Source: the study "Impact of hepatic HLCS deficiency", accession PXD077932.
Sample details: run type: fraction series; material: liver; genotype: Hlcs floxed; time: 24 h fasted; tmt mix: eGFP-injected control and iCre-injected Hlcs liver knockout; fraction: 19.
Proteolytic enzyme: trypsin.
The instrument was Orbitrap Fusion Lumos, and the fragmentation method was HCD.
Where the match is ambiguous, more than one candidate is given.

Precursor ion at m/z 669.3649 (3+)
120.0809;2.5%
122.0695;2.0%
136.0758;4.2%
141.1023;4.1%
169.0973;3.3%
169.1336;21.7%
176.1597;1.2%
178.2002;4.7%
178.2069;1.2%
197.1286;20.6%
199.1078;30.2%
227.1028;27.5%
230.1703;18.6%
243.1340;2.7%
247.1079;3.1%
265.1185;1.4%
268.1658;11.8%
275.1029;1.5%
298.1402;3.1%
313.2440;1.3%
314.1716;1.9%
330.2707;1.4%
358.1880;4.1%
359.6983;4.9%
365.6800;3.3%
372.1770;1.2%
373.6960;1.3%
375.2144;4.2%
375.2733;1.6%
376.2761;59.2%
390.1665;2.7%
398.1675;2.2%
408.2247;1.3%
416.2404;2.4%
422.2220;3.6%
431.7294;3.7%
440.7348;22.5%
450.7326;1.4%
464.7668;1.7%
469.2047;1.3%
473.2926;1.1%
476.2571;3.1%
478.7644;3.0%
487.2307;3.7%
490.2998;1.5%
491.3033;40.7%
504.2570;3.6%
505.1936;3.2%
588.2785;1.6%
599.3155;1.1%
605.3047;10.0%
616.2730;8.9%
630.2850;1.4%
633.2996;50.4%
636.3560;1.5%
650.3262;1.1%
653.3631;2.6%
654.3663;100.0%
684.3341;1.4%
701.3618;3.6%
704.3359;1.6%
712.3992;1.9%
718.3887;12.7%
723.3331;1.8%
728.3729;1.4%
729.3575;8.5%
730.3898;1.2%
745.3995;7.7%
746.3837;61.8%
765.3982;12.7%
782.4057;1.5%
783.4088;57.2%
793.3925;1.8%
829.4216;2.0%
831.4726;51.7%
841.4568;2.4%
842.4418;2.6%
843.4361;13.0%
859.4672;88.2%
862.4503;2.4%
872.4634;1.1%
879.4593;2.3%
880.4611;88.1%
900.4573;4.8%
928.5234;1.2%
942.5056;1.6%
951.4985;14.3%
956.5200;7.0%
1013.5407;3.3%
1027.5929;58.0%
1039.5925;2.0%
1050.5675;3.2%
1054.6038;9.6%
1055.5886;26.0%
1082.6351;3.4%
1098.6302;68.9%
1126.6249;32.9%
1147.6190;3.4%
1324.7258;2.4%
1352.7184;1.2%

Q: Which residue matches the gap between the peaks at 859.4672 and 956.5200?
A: The gap amounts to 97.0528; the matching residue is proline (P) at residue mass 97.0528.

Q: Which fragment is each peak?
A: y1 376.2761; y2 491.3033; y3 654.3663; y4 783.4088; y5 880.4611; y5++ 440.7348; y6 951.4985; y6++ 476.2571; y7 1050.5675; y8 1147.6190; b3 375.2144; b4 504.2570; b5 633.2996; b6 746.3837; b6++ 373.6960; b7 859.4672; b8 956.5200; b8++ 478.7644; b9 1055.5886; b10 1126.6249; b12 1352.7184; y2-H2O 473.2926; y3-H2O 636.3560; y4-H2O 765.3982; y5-H2O 862.4503; y5-H2O++ 431.7294; b3-NH3 358.1880; b4-NH3 487.2307; b5-NH3 616.2730; b6-H2O 728.3729; b6-NH3 729.3575; b7-H2O 841.4568; b7-NH3 842.4418; a5 605.3047; a6 718.3887; a7 831.4726; a8 928.5234; a9 1027.5929; a10 1098.6302; a12 1324.7258; internal AP-CO 141.1023; internal AP 169.0973; internal PV-CO 169.1336; internal PV 197.1286; internal PE-CO 199.1078; internal PE 227.1028; internal EI 243.1340; internal PVA 268.1658; internal APE 298.1402; internal EEI 372.1770; internal PEY 390.1665; internal PEYD 505.1936; immonium F 120.0809; immonium Y 136.0758; tag ion 230.1703

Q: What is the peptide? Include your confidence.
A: FAREEIIPVAPEYDK[+229.1629]
Reliability: near certain, 99%